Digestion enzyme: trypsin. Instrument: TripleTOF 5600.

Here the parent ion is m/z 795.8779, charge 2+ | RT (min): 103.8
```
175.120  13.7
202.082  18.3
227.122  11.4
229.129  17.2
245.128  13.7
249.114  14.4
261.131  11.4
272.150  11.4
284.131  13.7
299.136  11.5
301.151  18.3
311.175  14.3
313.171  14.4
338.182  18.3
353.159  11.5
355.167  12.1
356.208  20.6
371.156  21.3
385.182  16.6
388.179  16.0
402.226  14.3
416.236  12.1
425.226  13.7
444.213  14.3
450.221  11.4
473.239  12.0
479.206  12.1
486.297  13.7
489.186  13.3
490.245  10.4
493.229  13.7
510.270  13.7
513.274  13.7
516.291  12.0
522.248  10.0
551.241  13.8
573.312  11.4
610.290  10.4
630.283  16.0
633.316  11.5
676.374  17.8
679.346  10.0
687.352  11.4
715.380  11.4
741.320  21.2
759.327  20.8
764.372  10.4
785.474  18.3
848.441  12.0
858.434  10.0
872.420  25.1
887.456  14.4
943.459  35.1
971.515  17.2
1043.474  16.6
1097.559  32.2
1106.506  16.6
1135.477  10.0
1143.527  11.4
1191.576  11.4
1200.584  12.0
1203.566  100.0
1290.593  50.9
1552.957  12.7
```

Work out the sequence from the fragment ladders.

Since the precursor at m/z 795.8779 has charge 2+, its neutral mass is 1589.741 Da.

Start at 19.018 (water plus a proton) and follow the y series from the C-terminus:
y1 175.120: +156.102 = R
y2 338.182: +163.062 = Y
y4 630.283: +292.101 = possibly E + Y (order not shown)
y5 759.327: +129.044 = E
y6 872.420: +113.093 = L/I
y7 943.459: +71.039 = A
y8 1106.506: +163.047 = Y
y9 1203.566: +97.060 = P
y10 1290.593: +87.027 = S
MH+ exceeds the last y ion by 300.16, corresponding to a gap of unknown composition

Reading the b ions from the N-terminus, with a proton (1.007) as the start:
b2 202.082: +201.075 = possibly N + S (order not shown)
b3 301.151: +99.069 = V
b4 388.179: +87.028 = S

That gives [201.075]VSPYALE[292.101]YR; these steps do not settle the rest. I and L are not distinguished.

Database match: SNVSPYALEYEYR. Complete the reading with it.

SN weighs 201.075, for the gap of 201.075.
YE weighs 292.106, for the gap of 292.101.
Calculated mass 1589.736 Da; observed 1589.741 Da.

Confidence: secure
Annotation: 1203.566 = y9+, 1290.593 = y10+, 943.459 = y7+, 872.420 = y6+, 371.156 = b4-NH3+, 741.320 = y5-H2O+, 759.327 = y5+, 301.151 = b3+, 202.082 = b2+, 338.182 = y2+, 1106.506 = y8+, 388.179 = b4+, 630.283 = y4+, 175.120 = y1+